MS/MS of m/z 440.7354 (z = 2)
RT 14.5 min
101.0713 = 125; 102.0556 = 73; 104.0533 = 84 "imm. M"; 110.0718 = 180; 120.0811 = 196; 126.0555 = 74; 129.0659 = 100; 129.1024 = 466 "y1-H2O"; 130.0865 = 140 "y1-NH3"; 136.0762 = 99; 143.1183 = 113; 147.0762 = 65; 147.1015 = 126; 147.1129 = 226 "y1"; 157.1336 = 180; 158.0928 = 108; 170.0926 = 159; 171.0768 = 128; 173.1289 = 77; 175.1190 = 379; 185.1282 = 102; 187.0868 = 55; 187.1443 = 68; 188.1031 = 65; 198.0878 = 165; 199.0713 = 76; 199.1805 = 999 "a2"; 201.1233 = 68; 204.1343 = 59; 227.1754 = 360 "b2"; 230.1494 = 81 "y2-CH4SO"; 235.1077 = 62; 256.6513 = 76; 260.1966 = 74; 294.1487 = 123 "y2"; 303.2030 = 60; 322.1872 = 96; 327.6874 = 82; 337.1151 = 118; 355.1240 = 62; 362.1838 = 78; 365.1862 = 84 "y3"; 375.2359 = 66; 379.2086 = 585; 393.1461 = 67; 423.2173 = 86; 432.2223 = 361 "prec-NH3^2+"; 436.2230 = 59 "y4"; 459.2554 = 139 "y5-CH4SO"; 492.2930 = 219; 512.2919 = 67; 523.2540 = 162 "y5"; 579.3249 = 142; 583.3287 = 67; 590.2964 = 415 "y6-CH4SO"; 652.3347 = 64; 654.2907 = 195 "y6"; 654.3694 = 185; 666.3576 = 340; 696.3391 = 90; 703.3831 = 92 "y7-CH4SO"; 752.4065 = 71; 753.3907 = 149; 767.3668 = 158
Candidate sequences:
1. ILMSAAM[Oxidation]K, confident
Chemical formula: C37H69N9O11S2 | Monoisotopic mass: 879.4558 Da | Explained intensity: 40% | Cleavages seen: 6 of 7 | Observed mass: 879.456 Da

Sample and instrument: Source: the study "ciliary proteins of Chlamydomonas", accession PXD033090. The analysed material came from Chlamydomonas reinhardtii. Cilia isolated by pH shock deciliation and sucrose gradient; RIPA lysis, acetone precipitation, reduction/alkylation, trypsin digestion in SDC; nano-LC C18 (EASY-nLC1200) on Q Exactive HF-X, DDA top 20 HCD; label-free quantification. Experimental condition: strain: 21gr (CC-1690, mt+); genotype: wild type; material: cilia. Proteolytic enzyme: trypsin. Fragmented using HCD.